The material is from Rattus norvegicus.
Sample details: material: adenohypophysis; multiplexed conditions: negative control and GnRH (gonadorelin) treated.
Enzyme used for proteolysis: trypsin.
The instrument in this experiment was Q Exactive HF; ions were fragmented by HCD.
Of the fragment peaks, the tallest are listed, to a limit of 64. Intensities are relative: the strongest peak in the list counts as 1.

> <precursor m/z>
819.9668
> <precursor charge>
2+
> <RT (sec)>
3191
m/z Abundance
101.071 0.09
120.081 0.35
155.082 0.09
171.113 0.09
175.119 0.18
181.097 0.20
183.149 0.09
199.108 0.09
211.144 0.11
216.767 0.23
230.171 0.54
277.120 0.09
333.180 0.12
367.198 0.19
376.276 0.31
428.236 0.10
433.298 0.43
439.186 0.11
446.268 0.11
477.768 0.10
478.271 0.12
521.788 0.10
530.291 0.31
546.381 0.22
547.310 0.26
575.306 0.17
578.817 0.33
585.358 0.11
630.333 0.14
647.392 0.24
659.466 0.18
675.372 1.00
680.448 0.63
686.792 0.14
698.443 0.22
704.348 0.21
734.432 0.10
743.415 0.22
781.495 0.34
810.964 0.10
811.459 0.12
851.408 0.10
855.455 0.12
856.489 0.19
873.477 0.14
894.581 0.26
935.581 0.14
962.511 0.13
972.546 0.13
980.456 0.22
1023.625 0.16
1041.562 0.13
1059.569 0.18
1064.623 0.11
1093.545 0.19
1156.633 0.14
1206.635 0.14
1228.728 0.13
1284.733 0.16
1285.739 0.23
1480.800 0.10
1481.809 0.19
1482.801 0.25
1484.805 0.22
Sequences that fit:
#1 (tmt)-CLEEFELLGK(tmt) (confidence 99%)
PTMs: a TMT 6/10/11-plex tag on the N-terminus and a TMT 6/10/11-plex tag on K10
Theoretical neutral mass: 1637.9104 Da
Precursor error: +5.3 ppm
Bond coverage: 9 of 9
Protein match: Eukaryotic translation initiation factor 3 subunit C (Eif3c, B5DFC8)
Species: Rattus norvegicus
Fragment assignments: 376.276 = y1 | 433.298 = y2 | 546.381 = y3 | 659.466 = y4 | 935.581 = y6 | 1064.623 = y7 | 333.180 = b1 | 446.268 = b2 | 575.306 = b3 | 704.348 = b4 | 851.408 = b5 | 980.456 = b6 | 1093.545 = b7 | 1206.635 = b8 | 547.310 = a3 | 810.964 = parent-H2O++ | 811.459 = parent-NH3++ | 120.081 = immonium F | 230.171 = intact tag